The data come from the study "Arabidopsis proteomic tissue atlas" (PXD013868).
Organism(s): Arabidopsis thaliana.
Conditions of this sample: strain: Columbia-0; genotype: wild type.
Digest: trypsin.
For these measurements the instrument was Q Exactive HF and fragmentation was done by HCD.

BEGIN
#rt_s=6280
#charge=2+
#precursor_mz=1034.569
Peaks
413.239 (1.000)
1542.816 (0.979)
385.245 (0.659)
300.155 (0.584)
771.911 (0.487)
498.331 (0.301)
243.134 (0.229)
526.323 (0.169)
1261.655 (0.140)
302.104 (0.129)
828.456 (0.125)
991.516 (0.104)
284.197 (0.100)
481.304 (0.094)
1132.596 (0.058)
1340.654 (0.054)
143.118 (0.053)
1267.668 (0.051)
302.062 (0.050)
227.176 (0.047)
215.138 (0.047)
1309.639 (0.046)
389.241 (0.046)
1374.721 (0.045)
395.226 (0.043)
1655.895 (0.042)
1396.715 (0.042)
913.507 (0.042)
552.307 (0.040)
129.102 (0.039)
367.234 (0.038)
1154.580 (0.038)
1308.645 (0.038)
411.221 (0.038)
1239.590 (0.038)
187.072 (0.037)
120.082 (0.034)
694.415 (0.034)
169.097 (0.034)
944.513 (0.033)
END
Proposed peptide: LEGIIPALETSHALAYLEK
Certainty: confident, 99%
Competing matches: none close
Modified residues: none; Formula: C95H154N22O29; Monoisotopic mass: 2067.1252 Da; Matched intensity: 85%; Stretches of unproven order: L1-E2, P6-A7, L8-E9, T10-S11, H12-A15, L17-K19
Peaks accounted for:
389.241  y3
552.307  y4
944.513  y8
1132.596  y10
1374.721  y12
1542.816  y14
771.911  y14^2
1655.895  y15
828.456  y15^2
913.507  y17^2
243.134  b2
300.155  b3
413.239  b4
526.323  b5
694.415  b7
129.102  y1-H2O
395.226  b4-H2O
215.138  a2
385.245  a4
498.331  a5
169.097  internal-PA
187.072  internal-EG
227.176  internal-II
284.197  internal-GII
411.221  internal-PALE